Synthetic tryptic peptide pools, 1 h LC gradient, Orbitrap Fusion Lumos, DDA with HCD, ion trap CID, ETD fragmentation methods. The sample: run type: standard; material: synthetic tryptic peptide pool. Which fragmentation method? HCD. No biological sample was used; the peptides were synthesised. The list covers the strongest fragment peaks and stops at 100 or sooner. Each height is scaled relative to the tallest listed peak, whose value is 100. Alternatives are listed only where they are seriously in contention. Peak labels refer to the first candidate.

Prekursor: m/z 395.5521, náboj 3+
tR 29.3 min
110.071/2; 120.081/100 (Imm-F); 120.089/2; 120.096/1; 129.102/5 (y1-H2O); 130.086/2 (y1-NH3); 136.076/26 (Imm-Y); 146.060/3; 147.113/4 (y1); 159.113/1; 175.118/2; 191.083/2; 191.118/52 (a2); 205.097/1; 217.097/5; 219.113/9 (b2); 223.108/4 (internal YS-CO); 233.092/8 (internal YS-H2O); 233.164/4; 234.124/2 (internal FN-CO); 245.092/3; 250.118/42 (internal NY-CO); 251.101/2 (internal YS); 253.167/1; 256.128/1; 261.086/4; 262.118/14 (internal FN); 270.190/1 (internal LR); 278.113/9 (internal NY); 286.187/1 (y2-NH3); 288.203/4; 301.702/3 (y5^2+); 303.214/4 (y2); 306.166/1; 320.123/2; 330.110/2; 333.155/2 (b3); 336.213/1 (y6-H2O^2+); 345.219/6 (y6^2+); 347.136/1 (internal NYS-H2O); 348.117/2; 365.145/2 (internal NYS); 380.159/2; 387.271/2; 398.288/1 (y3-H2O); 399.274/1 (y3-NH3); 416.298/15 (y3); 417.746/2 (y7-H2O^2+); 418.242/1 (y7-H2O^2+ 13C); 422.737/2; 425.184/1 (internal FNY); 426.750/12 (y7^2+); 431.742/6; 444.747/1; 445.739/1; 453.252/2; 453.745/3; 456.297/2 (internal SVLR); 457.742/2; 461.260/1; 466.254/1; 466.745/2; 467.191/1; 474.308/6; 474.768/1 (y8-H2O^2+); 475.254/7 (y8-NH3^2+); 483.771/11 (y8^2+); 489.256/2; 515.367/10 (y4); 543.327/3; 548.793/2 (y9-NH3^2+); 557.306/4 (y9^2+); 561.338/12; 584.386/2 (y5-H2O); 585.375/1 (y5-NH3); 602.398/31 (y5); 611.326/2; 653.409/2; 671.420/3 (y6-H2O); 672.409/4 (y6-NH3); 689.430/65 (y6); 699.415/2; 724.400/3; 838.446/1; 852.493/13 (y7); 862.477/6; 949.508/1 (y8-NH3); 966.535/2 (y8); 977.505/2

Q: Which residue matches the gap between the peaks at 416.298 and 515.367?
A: The spacing comes out at 99.069. That corresponds to valine (V), residue mass 99.068.

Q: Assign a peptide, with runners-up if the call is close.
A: AFNYSSVLRK
Probability: 99%

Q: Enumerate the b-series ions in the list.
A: b2 and b3.

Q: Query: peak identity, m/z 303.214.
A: m/z 303.214 is due to y2, that is, the last 2 residues (RK), charge 1+.

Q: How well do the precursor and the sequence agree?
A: Since the calculated m/z is 395.5523, the error works out to -0.4 ppm.